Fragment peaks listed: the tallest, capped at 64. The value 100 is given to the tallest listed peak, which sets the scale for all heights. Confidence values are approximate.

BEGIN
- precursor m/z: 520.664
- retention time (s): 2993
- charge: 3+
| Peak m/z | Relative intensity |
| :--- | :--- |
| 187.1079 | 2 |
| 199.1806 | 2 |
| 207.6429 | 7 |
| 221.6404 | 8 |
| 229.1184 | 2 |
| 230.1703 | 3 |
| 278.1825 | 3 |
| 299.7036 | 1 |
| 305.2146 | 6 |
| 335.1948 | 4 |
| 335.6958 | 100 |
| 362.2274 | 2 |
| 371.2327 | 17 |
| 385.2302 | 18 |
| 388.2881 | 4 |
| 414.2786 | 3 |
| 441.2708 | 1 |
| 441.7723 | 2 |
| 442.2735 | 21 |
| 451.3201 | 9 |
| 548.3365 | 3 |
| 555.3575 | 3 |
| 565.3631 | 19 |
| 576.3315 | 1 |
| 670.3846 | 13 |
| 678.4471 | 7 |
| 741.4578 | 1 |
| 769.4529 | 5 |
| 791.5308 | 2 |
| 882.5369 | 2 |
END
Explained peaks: 221.6404 is b1^2+ | 229.1184 is int(ID) | 278.1825 is b2^2+ | 305.2146 is tag ion | 335.6958 is b3^2+ | 385.2302 is b4^2+ | 414.2786 is a1 | 441.2708 is int(IDVL) | 441.7723 is b5^2+ | 442.2735 is b1 | 451.3201 is y1 | 548.3365 is y2-NH3 | 555.3575 is b2 | 565.3631 is y2 | 670.3846 is b3 | 678.4471 is y3 | 741.4578 is a4 | 769.4529 is b4 | 791.5308 is y4 | 882.5369 is b5
Putative peptide: (+304.21)-HIDVLINK(+304.21) - 99%
Explained intensity: 84% | Bond coverage: 7 of 7 | Species: Rattus norvegicus | Measured neutral mass: 1558.970 Da

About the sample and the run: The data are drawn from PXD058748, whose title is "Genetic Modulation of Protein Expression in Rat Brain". Organism of origin: Rattus norvegicus. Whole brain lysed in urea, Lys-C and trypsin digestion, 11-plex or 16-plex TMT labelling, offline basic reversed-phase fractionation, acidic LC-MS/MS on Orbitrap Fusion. Sample conditions: material: whole brain. Proteins were cut into peptides with trypsin. Spectra from Orbitrap Fusion, fragmentation method HCD.